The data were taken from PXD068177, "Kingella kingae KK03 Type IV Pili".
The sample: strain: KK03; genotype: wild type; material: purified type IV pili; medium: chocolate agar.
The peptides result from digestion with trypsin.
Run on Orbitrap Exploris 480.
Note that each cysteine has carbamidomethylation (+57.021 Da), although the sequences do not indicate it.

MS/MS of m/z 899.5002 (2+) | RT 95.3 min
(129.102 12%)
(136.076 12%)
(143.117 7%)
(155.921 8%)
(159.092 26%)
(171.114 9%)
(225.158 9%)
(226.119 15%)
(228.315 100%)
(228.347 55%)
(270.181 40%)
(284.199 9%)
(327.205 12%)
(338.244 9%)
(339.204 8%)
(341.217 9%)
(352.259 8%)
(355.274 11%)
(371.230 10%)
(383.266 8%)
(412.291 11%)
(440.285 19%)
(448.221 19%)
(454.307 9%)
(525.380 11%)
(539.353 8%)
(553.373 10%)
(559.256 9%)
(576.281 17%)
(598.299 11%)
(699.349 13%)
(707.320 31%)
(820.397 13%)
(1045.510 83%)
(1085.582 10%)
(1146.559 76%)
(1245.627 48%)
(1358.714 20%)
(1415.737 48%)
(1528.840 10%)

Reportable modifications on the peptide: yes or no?
No, none.

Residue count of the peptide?
16 residues in total.

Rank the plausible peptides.
VGILGLVTPQIMQWDK - secure

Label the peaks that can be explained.
129.102 a(2); 143.117 internal-GI-28; 159.092 immonium W; 171.114 internal-GI; 226.119 internal-PQ; 270.181 b(3); 284.199 internal-GIL; 339.204 internal-PQI; 341.217 internal-GILG; 371.230 internal-GLVT; 383.266 b(4); 412.291 a(5); 440.285 b(5); 448.221 y(3); 525.380 a(6); 553.373 b(6); 559.256 y(4)-17; 576.281 y(4); 598.299 internal-PQIMQ; 707.320 y(5); 820.397 y(6); 1045.510 y(8); 1146.559 y(9); 1245.627 y(10); 1358.714 y(11); 1415.737 y(12); 1528.840 y(13)

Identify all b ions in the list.
b3, b4, b5 and b6.

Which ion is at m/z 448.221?
Assignment for m/z 448.221: y(3), i.e. the last 3 residues (WDK), charge 1+.

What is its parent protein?
2',3'-cyclic-nucleotide 2'-phosphodiesterase/3'-nucleotidase (cpdB, A0AAX2J2Q8), residues 175 to 190.